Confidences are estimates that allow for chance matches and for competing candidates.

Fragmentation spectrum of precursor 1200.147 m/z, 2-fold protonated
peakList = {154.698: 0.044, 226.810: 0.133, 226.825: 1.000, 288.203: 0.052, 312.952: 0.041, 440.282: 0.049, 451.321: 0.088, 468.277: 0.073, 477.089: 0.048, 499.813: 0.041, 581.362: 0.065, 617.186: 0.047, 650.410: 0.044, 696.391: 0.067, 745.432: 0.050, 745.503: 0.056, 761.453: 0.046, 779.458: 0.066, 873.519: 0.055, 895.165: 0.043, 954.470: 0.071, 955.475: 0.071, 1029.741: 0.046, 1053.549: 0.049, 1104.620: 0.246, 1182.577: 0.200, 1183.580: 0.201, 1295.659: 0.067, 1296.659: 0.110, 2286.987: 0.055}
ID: (tmtpro)-YIDEEVEIPLDEAQK(tmtpro)
Confidence: confident, 99%
Modifications: a TMTpro tag on the N-terminus and a TMTpro tag on K15; Chemical formula: C95[13C]14H173N19[15N]4O36; Calculated monoisotopic mass: 2398.2765 Da; Bonds covered: 10 of 14; Source protein: Transcription termination/antitermination protein NusA (nusA, Q6MMS7); Protein positions: 74-88; Measured neutral mass: 2398.279 Da
Assignments: a1 = 440.28; y1 = 451.32; b1 = 468.28; b2 = 581.36; y3 = 650.41; b3 = 696.39; y4-H2O = 761.45; y4 = 779.46; b5 = 954.47; b5 iso1 = 955.48; b6 = 1053.55; y7 = 1104.62; b7 = 1182.58; b7 iso1 = 1183.58; b8 = 1295.66

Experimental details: Biological source: Bdellovibrio bacteriovorus HD100. Enzymatic digestion was performed using trypsin. The instrument in this experiment was Orbitrap Fusion Lumos.